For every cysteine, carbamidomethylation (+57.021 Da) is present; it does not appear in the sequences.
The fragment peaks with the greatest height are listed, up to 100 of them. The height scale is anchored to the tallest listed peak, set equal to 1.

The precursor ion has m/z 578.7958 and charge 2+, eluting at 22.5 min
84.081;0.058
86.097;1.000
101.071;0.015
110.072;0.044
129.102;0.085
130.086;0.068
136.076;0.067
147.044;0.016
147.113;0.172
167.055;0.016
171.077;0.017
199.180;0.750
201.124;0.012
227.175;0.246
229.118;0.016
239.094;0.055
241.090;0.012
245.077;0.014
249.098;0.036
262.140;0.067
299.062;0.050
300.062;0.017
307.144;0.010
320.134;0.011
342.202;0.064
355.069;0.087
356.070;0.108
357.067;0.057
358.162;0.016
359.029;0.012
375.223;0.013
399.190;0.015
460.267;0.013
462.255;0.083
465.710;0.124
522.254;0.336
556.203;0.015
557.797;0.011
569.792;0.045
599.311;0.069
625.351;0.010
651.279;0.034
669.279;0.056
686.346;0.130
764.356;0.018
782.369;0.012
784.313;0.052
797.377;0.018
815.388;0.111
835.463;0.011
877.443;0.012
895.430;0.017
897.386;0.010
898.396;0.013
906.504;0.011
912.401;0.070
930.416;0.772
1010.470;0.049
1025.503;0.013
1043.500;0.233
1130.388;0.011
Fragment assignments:
y(1)+ +K	147.11
y(2)+ +D	262.14
y(3)+ +I	375.22
y(4)+ +S	462.26
y(5)+ +H	599.31
y(6)+ +S	686.35
y(7)+ +E	815.39
y(8)+ +D	930.42
y(8)++	465.71
y(9)+ +L	1043.50
y(9)++	522.25
b(2)+ +IL	227.18
b(3)+ +D	342.20
b(7)+	782.37
b(9)+ +ID	1010.47
y(1)-H2O+	129.10
y(1)-NH3+	130.09
y(7)-H2O+	797.38
y(7)-H2O++	399.19
y(8)-H2O+	912.40
b(7)-H2O+	764.36
b(8)-H2O+	877.44
a(2)+	199.18
p-H2O++	569.79
int. SI	201.12
int. LD	229.12
int. DE	245.08
int. LDE	358.16
immonium K-NH3	84.08
immonium L/I	86.10
immonium H	110.07
Sequence: ILDESHSIDK (0.99)
PTMs: none; Calculated mass: 1155.5772 Da; Error: -0.1 ppm; Matched intensity: 85%; Taxon: Homo sapiens; Measured neutral mass: 1155.577 Da; Stretches of unproven order: none

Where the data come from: Sample source (organism): Homo sapiens. Recorded for this sample: strain: U2OS; extract: His10-SUMO-2 conjugate purification (denaturing). Enzymatic digestion was performed using trypsin. Fragmentation method: HCD.